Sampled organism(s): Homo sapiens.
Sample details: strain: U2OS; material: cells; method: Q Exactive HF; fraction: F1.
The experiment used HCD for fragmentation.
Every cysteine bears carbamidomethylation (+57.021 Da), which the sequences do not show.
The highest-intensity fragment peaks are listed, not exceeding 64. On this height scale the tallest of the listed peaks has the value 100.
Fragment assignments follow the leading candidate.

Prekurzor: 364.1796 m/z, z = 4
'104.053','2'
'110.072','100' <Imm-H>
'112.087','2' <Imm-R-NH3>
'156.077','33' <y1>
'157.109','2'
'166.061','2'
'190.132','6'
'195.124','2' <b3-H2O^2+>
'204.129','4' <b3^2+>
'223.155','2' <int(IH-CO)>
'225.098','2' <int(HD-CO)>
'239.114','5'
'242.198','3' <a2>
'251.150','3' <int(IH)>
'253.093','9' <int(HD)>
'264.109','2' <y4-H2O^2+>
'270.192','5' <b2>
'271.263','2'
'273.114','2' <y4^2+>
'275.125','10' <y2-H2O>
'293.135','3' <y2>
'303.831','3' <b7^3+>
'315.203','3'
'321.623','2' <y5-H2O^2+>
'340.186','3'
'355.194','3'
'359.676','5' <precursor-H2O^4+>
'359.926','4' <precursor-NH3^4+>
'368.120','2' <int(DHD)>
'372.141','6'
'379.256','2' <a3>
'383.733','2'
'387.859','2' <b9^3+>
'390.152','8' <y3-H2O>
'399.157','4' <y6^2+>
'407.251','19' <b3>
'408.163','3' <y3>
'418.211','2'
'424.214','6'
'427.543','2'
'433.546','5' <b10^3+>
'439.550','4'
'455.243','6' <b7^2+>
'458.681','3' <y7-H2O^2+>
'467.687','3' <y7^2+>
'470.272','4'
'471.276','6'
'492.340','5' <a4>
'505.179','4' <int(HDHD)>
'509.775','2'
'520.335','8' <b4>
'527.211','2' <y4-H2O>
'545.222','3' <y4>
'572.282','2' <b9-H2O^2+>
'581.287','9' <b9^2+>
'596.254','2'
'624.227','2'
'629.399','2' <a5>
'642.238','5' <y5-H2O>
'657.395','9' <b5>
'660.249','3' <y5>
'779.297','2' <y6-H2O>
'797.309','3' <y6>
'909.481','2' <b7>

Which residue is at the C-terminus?
It is histidine (H).

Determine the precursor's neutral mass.
First m/z − 1.00728, then × 4: 1452.689 Da.

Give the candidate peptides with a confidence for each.
RIHIHHDHDHH
Posterior probability: 99%

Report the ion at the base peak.
That peak, m/z 110.072, is Imm-H: the immonium ion of histidine.